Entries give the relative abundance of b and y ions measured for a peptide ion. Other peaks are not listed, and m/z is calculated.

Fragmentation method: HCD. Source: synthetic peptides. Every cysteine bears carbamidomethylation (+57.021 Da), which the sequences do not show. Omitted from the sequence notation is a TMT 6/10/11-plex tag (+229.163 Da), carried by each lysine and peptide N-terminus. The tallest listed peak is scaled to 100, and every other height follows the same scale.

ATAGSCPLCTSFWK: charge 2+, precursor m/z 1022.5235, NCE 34
301.207   65 [b1],
376.276   100 [y1],
402.255   56 [b2],
473.292   44 [b3],
530.314   29 [b4],
562.355   62 [y2],
617.346   30 [b5],
634.339   6 [y8²⁺],
709.423   24 [y3],
714.354   2 [y9²⁺],
777.376   52 [b6],
796.456   24 [y4],
872.423   1 [y13²⁺],
874.429   3 [b7],
897.503   19 [y5],
987.513   16 [b8],
1057.534   18 [y6],
1147.544   8 [b9],
1170.618   3 [y7],
1248.591   5 [b10],
1267.671   29 [y8],
1335.623   5 [b11],
1427.701   5 [y9],
1482.692   3 [b12],
1514.733   2 [y10],
1571.755   3 [y11],
1642.792   2 [y12]

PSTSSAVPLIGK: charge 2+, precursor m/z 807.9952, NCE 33
376.276   13 [y1],
414.255   9 [b2],
433.297   38 [y2],
515.303   10 [b3],
546.381   14 [y3],
602.335   8 [b4],
659.465   2 [y4],
689.367   11 [b5],
756.518   100 [y5],
760.404   41 [b6],
855.586   10 [y6],
859.472   75 [b7],
926.624   5 [y7],
956.525   2 [b8],
1013.656   5 [y8],
1069.609   9 [b9],
1100.688   6 [y9],
1182.693   8 [b10],
1201.735   3 [y10],
1239.715   2 [b11],
1288.767   2 [y11]

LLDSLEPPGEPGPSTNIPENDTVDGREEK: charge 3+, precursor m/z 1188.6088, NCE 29
343.254   10 [b1],
376.276   8 [y1],
424.245   43 [y5²⁺],
456.338   7 [b2],
481.759   2 [y6²⁺],
505.318   3 [y2],
571.365   31 [b3],
581.817   20 [y8²⁺],
634.361   1 [y3],
639.330   3 [y9²⁺],
658.397   10 [b4],
696.352   6 [y10²⁺],
771.481   19 [b5],
809.400   23 [y12²⁺],
847.484   20 [y5],
865.942   4 [y13²⁺],
900.524   100 [b6],
922.963   3 [y14²⁺],
962.510   3 [y6],
973.487   2 [y15²⁺],
997.577   7 [b7],
1065.529   6 [y17²⁺],
1094.040   1 [y18²⁺],
1142.566   42 [y19²⁺],
1151.651   4 [b9],
1162.627   8 [y8],
1235.598   4 [y21²⁺],
1277.653   2 [y9],
1280.694   33 [b10],
1284.125   7 [y22²⁺],
1332.651   49 [y23²⁺],
1377.746   1 [b11],
1391.696   2 [y10],
1397.172   3 [y24²⁺],
1434.768   2 [b12],
1453.714   1 [y25²⁺],
1497.230   7 [y26²⁺],
1520.739   1 [y11],
1594.775   2 [b28²⁺],
1611.286   1 [y28²⁺],
1617.792   23 [y12],
1730.876   1 [y13],
1844.919   1 [y14],
1947.027   2 [b17]

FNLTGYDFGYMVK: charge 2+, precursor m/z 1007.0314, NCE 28
376.276   99 [y1],
377.239   31 [b1],
475.344   35 [y2],
491.282   32 [b2],
604.366   50 [b3],
606.385   31 [y3],
705.413   46 [b4],
762.435   15 [b5],
769.448   8 [y4],
826.469   20 [y5],
925.498   28 [b6],
973.538   100 [y6],
1040.525   88 [b7],
1088.565   18 [y7],
1187.593   14 [b8],
1244.615   6 [b9],
1251.628   6 [y8],
1308.650   26 [y9],
1407.678   8 [b10],
1409.697   21 [y10],
1538.719   9 [b11],
1636.824   6 [y12],
1637.787   14 [b12]